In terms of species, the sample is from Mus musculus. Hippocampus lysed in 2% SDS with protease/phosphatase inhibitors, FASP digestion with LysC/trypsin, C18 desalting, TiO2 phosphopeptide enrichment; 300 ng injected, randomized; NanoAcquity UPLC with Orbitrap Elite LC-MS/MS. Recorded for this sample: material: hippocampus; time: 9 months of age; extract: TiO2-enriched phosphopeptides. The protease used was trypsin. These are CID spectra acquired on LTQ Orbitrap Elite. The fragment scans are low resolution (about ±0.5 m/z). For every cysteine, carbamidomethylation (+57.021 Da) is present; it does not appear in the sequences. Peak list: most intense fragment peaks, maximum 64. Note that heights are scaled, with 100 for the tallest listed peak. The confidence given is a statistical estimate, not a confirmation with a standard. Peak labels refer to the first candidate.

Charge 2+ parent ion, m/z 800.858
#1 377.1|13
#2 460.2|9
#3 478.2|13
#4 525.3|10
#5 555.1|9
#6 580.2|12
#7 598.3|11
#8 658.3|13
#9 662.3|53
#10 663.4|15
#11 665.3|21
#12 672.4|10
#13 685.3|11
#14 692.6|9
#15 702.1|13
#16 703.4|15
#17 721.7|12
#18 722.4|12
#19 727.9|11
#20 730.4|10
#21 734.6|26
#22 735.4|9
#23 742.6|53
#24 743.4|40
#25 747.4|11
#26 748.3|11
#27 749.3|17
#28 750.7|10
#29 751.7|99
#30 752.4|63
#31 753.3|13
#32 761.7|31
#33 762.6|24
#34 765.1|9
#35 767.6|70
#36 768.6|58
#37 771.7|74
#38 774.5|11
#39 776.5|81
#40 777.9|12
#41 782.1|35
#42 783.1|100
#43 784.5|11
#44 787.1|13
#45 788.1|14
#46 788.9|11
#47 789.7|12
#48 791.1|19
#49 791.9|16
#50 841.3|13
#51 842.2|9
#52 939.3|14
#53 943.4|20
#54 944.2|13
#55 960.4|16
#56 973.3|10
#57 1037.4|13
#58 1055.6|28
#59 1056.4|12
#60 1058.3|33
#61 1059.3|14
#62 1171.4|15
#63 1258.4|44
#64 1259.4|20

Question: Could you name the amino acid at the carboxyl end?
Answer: Lysine (K).

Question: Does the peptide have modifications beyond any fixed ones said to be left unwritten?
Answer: Yes, list phosphorylation on S8.

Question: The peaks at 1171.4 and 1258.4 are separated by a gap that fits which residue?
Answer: It works out to 87.0, which fits serine (S) (residue mass 87.0).

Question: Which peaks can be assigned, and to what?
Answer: 377.1 is y3 +TEK, 478.2 is y4 +T, 662.3 is y6 +PS, 776.5 is y7 +N, 943.4 is y8 +S(+79.97), 1058.3 is y9 +D, 1171.4 is y10 +L, 1258.4 is y11 +S, 665.3 is y12^2 +A, 658.3 is b7, 939.3 is b9 +S(+79.97)N, 460.2 is y4-H2O, 960.4 is y9-H3PO4, 525.3 is b6-H2O, 841.3 is b9-H3PO4, 751.7 is precursor-H3PO4^2, 663.4 is y6 iso1, 944.2 is y8 iso1, 1059.3 is y9 iso1, 1259.4 is y11 iso1

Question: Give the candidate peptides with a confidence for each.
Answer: ASLASLDS(+79.97)NPSTTEK 98%

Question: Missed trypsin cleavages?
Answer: Count: 0.

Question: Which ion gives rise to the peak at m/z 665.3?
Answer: Peak at m/z 665.3, assigned y12^2: the last 12 residues (ASLDSNPSTTEK), charge 2+.

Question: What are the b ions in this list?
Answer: b7 and b9.

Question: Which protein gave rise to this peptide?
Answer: Dedicator of cytokinesis protein 10 (Dock10, Q8BZN6), residues 1288 to 1302.